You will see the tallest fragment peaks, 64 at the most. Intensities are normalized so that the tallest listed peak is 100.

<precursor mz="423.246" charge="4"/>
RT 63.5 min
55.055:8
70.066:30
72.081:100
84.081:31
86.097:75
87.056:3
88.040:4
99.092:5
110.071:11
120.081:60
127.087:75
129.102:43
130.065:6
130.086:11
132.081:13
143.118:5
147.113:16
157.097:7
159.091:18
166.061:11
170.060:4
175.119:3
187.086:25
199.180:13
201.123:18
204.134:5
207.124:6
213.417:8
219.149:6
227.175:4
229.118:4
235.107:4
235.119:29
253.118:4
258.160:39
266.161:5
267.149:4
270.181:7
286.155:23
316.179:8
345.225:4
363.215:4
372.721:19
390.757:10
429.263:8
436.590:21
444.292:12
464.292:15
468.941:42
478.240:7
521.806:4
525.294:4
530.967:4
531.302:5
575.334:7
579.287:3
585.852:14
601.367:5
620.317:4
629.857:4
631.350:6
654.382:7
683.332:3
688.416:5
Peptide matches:
#1 VWPHKDFPLRPLGK | 99%
PTMs: none | Bond coverage: 9 of 13 | Protein: Catalase (CNAG_05256, J9VJW0) | Location: 286-299 | Precursor neutral mass: 1688.955 Da | Order not fixed by the main ion series: P8-L12
Identified fragments: y1 = 147.113, y2 = 204.134, y7²⁺ = 390.757, y8²⁺ = 464.292, y9²⁺ = 521.806, y10²⁺ = 585.852, y11²⁺ = 654.382, y11³⁺ = 436.590, y12³⁺ = 468.941, y13³⁺ = 530.967, b2 = 286.155, y1-H2O = 129.102, y1-NH3 = 130.086, a2 = 258.160, internal-PH-CO = 207.124, internal-PH = 235.119, internal-HK = 266.161, internal-PHK = 363.215, internal-PHKD = 478.240, Imm-P = 70.066, Imm-V = 72.081, Imm-K-NH3 = 84.081, Imm-L/I = 86.097, Imm-D = 88.040, Imm-H = 110.071, Imm-F = 120.081, Imm-W = 159.091, y13³⁺+i = 531.302

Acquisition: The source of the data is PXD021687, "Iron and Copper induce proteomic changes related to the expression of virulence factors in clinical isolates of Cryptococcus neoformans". Material from Cryptococcus neoformans VNI was analysed. Experimental condition: strain: clinical isolate 2807 (VNI); material: cytoplasmic protein extract of yeast cells; medium: minimal medium. The sample was digested using trypsin. Instrument used: Q Exactive HF.